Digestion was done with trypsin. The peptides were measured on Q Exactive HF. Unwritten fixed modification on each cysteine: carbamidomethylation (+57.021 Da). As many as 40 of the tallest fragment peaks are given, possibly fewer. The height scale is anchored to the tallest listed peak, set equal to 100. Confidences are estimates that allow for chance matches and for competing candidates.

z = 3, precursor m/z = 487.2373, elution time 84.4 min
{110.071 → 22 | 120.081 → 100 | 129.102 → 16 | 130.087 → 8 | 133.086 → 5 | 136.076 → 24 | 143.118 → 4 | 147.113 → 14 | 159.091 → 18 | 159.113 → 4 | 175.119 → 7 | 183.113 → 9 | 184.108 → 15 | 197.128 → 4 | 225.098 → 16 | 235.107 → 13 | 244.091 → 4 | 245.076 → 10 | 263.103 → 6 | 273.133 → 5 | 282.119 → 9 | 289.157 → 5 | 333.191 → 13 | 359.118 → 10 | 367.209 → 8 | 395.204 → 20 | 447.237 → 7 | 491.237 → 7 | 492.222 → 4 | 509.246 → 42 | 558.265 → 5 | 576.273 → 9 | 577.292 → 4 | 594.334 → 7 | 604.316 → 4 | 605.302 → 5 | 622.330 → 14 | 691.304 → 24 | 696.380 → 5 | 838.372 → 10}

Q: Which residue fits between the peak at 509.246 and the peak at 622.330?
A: The residue matching the gap of 113.084 is leucine or isoleucine (L/I), residue mass 113.084.

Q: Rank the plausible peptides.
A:
  HSGINLFDENWK (confidence 0.99)

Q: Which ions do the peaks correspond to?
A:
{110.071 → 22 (imm(H)) | 120.081 → 100 (imm(F)) | 129.102 → 16 (y1-H2O) | 130.087 → 8 (y1-NH3) | 133.086 → 5 (unknown) | 136.076 → 24 (unknown) | 143.118 → 4 (unknown) | 147.113 → 14 (y1) | 159.091 → 18 (imm(W)) | 159.113 → 4 (unknown) | 175.119 → 7 (unknown) | 183.113 → 9 (unknown) | 184.108 → 15 (unknown) | 197.128 → 4 (unknown) | 225.098 → 16 (b2) | 235.107 → 13 (internal-FD-CO) | 244.091 → 4 (internal-EN) | 245.076 → 10 (internal-DE) | 263.103 → 6 (internal-FD) | 273.133 → 5 (unknown) | 282.119 → 9 (b3) | 289.157 → 5 (unknown) | 333.191 → 13 (y2) | 359.118 → 10 (internal-DEN) | 367.209 → 8 (a4) | 395.204 → 20 (b4) | 447.237 → 7 (y3) | 491.237 → 7 (b5-H2O) | 492.222 → 4 (b5-NH3) | 509.246 → 42 (b5) | 558.265 → 5 (y4-H2O) | 576.273 → 9 (y4) | 577.292 → 4 (unknown) | 594.334 → 7 (a6) | 604.316 → 4 (b6-H2O) | 605.302 → 5 (b6-NH3) | 622.330 → 14 (b6) | 691.304 → 24 (y5) | 696.380 → 5 (unknown) | 838.372 → 10 (y6)}

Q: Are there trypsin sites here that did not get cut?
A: None present.

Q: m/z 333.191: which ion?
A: m/z 333.191, ion y2, the last 2 residues (WK), charge 1+.

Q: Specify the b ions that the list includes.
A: b2, b3, b4, b5 and b6.